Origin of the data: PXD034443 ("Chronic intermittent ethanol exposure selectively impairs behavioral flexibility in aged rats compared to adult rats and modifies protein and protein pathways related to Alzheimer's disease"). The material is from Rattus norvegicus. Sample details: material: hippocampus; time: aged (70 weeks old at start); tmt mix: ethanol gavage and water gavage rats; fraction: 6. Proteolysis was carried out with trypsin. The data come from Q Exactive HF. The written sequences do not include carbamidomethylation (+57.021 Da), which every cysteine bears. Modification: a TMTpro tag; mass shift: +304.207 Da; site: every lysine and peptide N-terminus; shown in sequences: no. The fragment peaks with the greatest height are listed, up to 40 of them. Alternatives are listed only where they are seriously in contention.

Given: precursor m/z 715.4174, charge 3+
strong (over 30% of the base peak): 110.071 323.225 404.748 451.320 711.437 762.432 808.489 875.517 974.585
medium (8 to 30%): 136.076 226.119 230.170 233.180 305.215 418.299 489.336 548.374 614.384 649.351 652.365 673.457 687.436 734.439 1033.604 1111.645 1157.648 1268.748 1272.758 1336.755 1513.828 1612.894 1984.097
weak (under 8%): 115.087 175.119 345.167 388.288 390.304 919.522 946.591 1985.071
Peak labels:
* 451.32 = y1 +K
* 614.38 = y2 +Y
* 711.44 = y3 +P
* 808.49 = y4 +P
* 404.75 = y4++
* 1033.60 = y6 +PQ
* 649.35 = b4
* 762.43 = b5 +I
* 875.52 = b6 +L
* 974.59 = b7 +V
* 1111.65 = b8 +H
* 1336.76 = b10 +PQ
* 919.52 = y5-NH3
* 1513.83 = b12-NH3
* 734.44 = a5
* 946.59 = a7
* 226.12 = int PQ
* 110.07 = H immonium
* 136.08 = Y immonium
* 305.22 = whole tag
Proposed sequence: TEGGILVHPQPPYK
Posterior probability: 0.99
Modified residues: only the fixed ones; Molecular formula: C87[13C]14H160N20[15N]4O26; Calculated mass: 2143.2287 Da; Mass error: +0.8 ppm; Explained intensity: 73%; Backbone bonds with an ion: 9 of 13; Precursor neutral mass: 2143.230 Da; Order taken from the database: T1-G4, P9-Q10